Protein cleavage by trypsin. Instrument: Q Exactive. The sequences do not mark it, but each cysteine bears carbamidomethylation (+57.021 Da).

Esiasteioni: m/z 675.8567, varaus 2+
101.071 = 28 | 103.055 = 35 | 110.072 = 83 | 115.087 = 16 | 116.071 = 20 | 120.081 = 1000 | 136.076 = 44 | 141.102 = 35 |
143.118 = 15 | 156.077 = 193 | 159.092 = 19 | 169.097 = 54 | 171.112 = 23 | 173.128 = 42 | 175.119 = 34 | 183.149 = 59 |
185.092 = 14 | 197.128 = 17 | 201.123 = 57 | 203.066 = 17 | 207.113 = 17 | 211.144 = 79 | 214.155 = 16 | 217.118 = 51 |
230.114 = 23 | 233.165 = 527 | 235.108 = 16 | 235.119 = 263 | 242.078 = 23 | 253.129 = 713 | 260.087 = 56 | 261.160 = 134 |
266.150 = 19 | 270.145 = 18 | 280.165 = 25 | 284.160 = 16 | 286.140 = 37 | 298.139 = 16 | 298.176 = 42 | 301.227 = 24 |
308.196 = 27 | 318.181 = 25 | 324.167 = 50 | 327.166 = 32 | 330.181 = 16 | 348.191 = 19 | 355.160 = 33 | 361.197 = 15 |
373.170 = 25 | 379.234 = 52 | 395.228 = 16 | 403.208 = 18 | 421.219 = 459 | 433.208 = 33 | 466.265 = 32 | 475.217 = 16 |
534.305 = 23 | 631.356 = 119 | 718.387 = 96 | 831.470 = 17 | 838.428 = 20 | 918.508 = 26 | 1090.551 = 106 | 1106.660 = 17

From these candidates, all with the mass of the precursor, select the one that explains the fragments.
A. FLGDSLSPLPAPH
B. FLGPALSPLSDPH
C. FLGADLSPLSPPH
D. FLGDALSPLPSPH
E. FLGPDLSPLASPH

Candidate A.

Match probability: 99%
What each peak is: {"immonium H": 110.072, "immonium F": 120.081, "int PA-CO": 141.102, "int LG-CO": 143.118, "y1": 156.077, "int PA": 169.097, "int LG": 171.112, "int SL-CO": 173.128, "int PL-CO": 183.149, "int SP": 185.092, "int SL": 201.123, "int DS": 203.066, "int PL": 211.144, "a2": 233.165, "y2-H2O": 235.119, "int GDS-H2O": 242.078, "y2": 253.129, "int GDS": 260.087, "b2": 261.160, "int PAP": 266.150, "int LSP-H2O": 280.165, "int LGD": 286.140, "int LSP": 298.176, "int PLP": 308.196, "b3": 318.181, "y3": 324.167, "int LGDS": 373.170, "int PLPA": 379.234, "int SPLP": 395.228, "y4-H2O": 403.208, "y4": 421.219, "b4": 433.208, "y5": 534.305, "y6": 631.356, "y7": 718.387, "y8": 831.470, "y9": 918.508, "y11": 1090.551}